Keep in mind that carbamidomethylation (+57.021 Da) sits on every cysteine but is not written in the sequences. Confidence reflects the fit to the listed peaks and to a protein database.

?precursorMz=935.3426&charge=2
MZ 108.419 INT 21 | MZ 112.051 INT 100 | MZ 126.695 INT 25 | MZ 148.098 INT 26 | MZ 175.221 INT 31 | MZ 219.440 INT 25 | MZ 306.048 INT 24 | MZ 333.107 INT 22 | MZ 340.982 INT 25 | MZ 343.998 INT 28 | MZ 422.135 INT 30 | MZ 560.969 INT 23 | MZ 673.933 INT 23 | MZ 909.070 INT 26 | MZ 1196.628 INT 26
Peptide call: no peptide assigned
Neutral mass: 1868.671 Da

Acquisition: This sample is of Homo sapiens origin. Sample details: material: cultured cells (cell line). These spectra were measured on Q Exactive HF.